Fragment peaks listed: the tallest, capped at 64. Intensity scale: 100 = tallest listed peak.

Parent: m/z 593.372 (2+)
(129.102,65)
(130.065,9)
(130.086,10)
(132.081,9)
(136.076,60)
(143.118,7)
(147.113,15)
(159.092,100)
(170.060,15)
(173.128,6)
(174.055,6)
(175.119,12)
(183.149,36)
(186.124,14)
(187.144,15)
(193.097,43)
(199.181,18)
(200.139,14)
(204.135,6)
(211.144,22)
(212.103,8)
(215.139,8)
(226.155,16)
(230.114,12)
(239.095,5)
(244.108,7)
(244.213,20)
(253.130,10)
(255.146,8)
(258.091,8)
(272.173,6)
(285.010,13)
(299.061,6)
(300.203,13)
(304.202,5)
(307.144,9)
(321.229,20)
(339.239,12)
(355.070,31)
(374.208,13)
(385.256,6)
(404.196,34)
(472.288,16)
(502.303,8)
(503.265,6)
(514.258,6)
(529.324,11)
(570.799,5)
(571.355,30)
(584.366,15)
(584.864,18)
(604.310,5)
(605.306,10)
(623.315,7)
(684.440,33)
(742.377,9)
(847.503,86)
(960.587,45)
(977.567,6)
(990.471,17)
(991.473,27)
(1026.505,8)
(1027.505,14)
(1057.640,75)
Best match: KPIYIVSLPR
Assignment confidence: very strong, 99%
Modifications: none; Theoretical neutral mass: 1184.7281 Da; Explained intensity: 40%; Organism: Entamoeba histolytica
Ion assignments: 136.08 is imm Y, 175.12 is y1, 226.16 is b2, 255.15 is y2-NH3, 272.17 is y2, 321.23 is b3-H2O, 339.24 is b3, 374.21 is int(PIY), 385.26 is y3, 472.29 is y4, 502.30 is b4, 529.32 is y9++, 571.36 is y5, 584.37 is precursor-H2O++, 584.86 is precursor-H2O++ M+1, 684.44 is y6, 847.50 is y7, 960.59 is y8, 1057.64 is y9
Probably mixed in: GYWGATIGEVHTVPC[Carbamidomethyl]K, charge 3, m/z 592.29; its peaks: 147.11 is y1, 307.14 is y2, 404.20 is y3, 503.27 is y4, 604.31 is y5, 1026.51 is y9

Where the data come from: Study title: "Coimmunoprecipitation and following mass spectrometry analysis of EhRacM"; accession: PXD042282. Sample organism: Entamoeba histolytica HM-1:IMSS. Sample details: strain: HM-1:IMSS; material: trophozoites; genotype: HA-EhRacM overexpression; treatment: DSP crosslinking; medium: BIS medium; extract: anti-HA co-immunoprecipitation eluate. Proteins were proteolysed with trypsin. Spectra from Orbitrap Fusion Lumos.